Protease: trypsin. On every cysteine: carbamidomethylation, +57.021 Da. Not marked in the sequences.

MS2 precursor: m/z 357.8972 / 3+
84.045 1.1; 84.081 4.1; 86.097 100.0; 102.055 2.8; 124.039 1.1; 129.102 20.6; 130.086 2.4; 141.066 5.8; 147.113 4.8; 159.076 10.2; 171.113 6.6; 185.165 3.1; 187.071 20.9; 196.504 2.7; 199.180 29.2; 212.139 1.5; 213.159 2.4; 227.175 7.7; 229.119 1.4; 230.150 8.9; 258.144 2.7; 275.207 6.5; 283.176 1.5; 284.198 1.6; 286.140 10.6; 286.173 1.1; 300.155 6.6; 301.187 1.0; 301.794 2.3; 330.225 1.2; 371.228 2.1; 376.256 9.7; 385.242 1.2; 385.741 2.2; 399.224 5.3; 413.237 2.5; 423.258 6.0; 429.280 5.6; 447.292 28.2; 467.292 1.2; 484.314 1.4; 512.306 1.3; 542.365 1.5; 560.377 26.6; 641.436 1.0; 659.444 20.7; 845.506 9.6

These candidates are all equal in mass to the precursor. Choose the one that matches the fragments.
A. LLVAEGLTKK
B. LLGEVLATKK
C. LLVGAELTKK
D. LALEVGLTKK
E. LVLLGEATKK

Best fit: B
Looking at matched b and y ions, we get 6 for A, 13 for B, 6 for C, 3 for D and 5 for E.

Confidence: confident, 99%
Annotation: 147.113: y1, 275.207: y2, 376.256: y3, 447.292: y4, 560.377: y5, 659.444: y6, 330.225: y6 2+, 845.506: y8, 423.258: y8 2+, 227.175: b2, 284.198: b3, 413.237: b4, 512.306: b5, 129.102: y1-H2O, 130.086: y1-NH3, 429.280: y4-H2O, 542.365: y5-H2O, 641.436: y6-H2O, 385.741: y7-H2O 2+, 199.180: a2, 385.242: a4, 484.314: a5, 159.076: int(GE-CO), 171.113: int(LG), 185.165: int(VL-CO), 187.071: int(GE), 212.139: int(TK-H2O), 213.159: int(VL), 229.119: int(EV), 230.150: int(TK), 283.176: int(ATK-H2O), 286.140: int(GEV), 300.155: int(LGE), 301.187: int(ATK), 399.224: int(LGEV), 84.045: E-H2O immonium, 84.081: K-NH3 immonium, 86.097: L/I immonium, 102.055: E immonium